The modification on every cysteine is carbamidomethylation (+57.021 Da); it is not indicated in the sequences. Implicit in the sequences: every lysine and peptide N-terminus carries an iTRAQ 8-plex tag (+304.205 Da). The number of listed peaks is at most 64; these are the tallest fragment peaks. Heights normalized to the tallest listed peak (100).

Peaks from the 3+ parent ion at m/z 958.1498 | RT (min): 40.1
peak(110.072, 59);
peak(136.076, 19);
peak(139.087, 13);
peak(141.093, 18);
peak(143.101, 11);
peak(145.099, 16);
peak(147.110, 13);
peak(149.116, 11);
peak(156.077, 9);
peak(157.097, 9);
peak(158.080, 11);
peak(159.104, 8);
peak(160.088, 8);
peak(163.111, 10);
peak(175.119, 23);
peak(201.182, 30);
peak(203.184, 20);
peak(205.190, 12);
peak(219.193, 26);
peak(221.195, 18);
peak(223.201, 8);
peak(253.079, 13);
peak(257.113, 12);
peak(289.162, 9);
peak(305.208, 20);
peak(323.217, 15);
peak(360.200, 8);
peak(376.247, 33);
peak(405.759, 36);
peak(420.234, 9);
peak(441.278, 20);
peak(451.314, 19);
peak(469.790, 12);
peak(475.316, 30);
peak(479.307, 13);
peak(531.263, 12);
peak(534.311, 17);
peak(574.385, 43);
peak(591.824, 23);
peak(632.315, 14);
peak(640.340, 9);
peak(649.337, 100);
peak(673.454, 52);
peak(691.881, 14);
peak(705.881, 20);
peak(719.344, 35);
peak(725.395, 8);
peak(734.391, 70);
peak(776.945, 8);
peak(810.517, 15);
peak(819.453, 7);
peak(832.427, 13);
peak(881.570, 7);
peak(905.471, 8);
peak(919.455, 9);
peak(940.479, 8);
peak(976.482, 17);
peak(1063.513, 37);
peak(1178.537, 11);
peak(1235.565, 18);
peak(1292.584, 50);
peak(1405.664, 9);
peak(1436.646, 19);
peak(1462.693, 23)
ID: AVVVHAGEDDLGLGGDSGSLSTGNAGGR
Match probability: 0.99
Next best: none close
Modifications: only the fixed ones; Formula: C111[13C]7H194N37[15N]O45; Monoisotopic mass: 2871.4265 Da; Bond coverage: 25 of 27; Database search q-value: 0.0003; From protein: Superoxide dismutase [Cu-Zn] (C7M84_014872, A0A3R7Q2U0); Protein positions: 89-116; Observed mass: 2871.428 Da; Stretches of unproven order: G23-N24
Peak labels: {"imm. H": 110.072, "y(1)": 175.119, "y(3)": 289.162, "y(4)": 360.200, "b(1)": 376.247, "b(5)^2+": 405.759, "b(6)^2+": 441.278, "b(7)^2+": 469.790, "b(2)": 475.316, "y(6)": 531.263, "b(8)^2+": 534.311, "b(3)": 574.385, "b(9)^2+": 591.824, "y(7)": 632.315, "b(10)-18^2+": 640.340, "b(10)^2+": 649.337, "b(4)": 673.454, "b(11)^2+": 705.881, "y(8)": 719.344, "b(12)-18^2+": 725.395, "b(12)^2+": 734.391, "b(5)": 810.517, "b(14)^2+": 819.453, "y(9)": 832.427, "b(16)^2+": 905.471, "y(10)": 919.455, "y(11)": 976.482, "y(12)": 1063.513, "y(13)": 1178.537, "y(14)": 1235.565, "y(15)": 1292.584, "y(16)": 1405.664, "y(17)": 1462.693}

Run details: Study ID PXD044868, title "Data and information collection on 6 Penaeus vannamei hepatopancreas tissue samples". In terms of species, the sample is from Penaeus vannamei. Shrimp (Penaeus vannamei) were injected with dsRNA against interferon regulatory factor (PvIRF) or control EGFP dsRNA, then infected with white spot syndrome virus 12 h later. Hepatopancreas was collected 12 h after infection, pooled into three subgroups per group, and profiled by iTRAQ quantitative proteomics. Recorded for this sample: material: hepatopancreas; treatment: white spot syndrome virus infection; time: 12 h post infection. The sample was digested using trypsin. The experiment used Q Exactive HF as its mass spectrometer.